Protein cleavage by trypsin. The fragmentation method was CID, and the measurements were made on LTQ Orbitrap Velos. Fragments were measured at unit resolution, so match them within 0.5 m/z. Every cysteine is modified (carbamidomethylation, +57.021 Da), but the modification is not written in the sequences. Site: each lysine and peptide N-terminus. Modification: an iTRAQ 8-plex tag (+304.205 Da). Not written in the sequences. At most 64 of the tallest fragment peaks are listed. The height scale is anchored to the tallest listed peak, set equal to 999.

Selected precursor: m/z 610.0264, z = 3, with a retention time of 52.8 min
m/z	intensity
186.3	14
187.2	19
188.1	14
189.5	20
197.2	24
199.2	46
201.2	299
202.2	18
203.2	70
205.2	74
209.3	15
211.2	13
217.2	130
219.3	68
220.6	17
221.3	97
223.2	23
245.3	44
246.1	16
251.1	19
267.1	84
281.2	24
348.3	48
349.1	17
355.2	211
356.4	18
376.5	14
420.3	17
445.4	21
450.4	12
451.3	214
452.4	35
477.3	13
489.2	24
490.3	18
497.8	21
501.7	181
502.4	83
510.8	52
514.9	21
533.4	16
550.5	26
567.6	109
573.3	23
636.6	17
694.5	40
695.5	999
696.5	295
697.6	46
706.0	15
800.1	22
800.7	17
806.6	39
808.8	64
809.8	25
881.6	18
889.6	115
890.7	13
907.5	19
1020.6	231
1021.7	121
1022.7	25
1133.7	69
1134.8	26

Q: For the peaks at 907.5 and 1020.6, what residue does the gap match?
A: The residue mass of leucine or isoleucine (L/I) is 113.1, which matches the gap of 113.1.

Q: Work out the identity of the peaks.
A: y1 = 451.3, y3 = 695.5, b5 = 806.6, b6 = 907.5, b7 = 1020.6, b7(2+) = 510.8, b8 = 1133.7, b8(2+) = 567.6, b6-H2O(2+) = 445.4, b7-H2O(2+) = 501.7, y1 M+1 = 452.4, y3 M+1 = 696.5, b7 M+1 = 1021.7, b8 M+1 = 1134.8

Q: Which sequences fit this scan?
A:
1) ATDDVTLLPFK, secure, 99%

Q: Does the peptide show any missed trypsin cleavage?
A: Zero.

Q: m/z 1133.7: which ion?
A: That peak, m/z 1133.7, is b8: the first 8 residues (ATDDVTLL), charge 1+.